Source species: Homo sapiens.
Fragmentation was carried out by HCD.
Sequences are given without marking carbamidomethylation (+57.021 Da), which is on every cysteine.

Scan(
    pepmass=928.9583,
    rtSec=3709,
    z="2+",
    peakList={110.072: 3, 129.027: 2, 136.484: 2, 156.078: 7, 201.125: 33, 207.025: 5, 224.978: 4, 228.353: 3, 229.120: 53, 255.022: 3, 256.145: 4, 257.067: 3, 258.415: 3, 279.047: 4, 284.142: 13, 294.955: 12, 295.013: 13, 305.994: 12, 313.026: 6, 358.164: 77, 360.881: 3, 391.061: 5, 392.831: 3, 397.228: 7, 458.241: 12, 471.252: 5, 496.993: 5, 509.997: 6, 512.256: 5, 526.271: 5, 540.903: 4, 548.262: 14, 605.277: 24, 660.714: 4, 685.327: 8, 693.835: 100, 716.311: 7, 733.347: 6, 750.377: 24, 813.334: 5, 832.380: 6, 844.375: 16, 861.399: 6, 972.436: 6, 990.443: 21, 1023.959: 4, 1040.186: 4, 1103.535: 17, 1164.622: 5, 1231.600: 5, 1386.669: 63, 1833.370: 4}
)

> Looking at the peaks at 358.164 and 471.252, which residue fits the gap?
The gap equals 113.088 and corresponds to leucine or isoleucine (L/I), which has a residue mass of 113.084.

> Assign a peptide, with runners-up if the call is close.
DLELPWLEQQGPASHH
How sure: confident, 99%

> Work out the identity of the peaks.
imm(H) at 110.07, y1+ at 156.08, a2+ at 201.13, b2+ at 229.12, int PW-CO at 256.15, int PW at 284.14, b3+ at 358.16, int LPW at 397.23, b4+ at 471.25, int ELPW at 526.27, y5+ at 548.26, y6+ at 605.28, y12-NH3++ at 685.33, y12++ at 693.84, y7-NH3+ at 716.31, y7+ at 733.35, y13++ at 750.38, y8-NH3+ at 844.38, y8+ at 861.40, y9-H2O+ at 972.44, y9+ at 990.44, y10+ at 1103.54, y12+ at 1386.67

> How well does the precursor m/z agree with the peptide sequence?
The computed m/z is 928.9499; the error is therefore +9.0 ppm.

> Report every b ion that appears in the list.
b2, b3 and b4.

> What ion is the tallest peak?
The ion at m/z 693.835 is y12++, corresponding to the last 12 residues (PWLEQQGPASHH), charge 2+.

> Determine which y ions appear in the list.
y1, y5, y6, y7, y8, y9, y10, y12 and y13.